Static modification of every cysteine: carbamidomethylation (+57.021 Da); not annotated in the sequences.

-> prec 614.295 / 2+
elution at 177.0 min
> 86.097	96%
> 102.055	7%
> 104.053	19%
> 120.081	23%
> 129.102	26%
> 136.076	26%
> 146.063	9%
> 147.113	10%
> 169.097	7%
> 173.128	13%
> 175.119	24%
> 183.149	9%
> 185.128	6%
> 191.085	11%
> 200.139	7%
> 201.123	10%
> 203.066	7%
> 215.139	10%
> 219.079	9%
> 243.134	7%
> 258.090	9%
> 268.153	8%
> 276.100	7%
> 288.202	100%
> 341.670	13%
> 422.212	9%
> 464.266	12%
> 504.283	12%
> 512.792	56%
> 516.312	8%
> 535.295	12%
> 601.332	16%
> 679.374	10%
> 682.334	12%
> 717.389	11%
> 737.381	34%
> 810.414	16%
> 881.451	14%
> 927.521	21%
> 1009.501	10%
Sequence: MSGAAMYELVR
Chance of being right: 99%
Modifications: none
Elemental formula: C52H86N14O16S2
Backbone bonds with an ion: 7 of 10
From protein: H(+)-transporting two-sector ATPase (TRIADDRAFT_50246, B3RW75)
Location: 18-28
Measured neutral mass: 1226.575 Da
Stretches of unproven order: M1-S2, E8-V10
Fragment assignments: {"y1": 175.12, "y4": 516.31, "y5": 679.37, "y6": 810.41, "y7": 881.45, "y9": 1009.50, "b2": 219.08, "b3": 276.10, "b3-H2O": 258.09, "a2": 191.09, "imm(L/I)": 86.10, "imm(E)": 102.06, "imm(M)": 104.05, "imm(Y)": 136.08}

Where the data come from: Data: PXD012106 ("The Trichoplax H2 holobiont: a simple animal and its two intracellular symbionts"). The sample originates from Trichoplax sp. H2. Sample conditions: material: whole animals. Proteins were proteolysed with trypsin. Mass spectrometer Q Exactive, fragmentation HCD.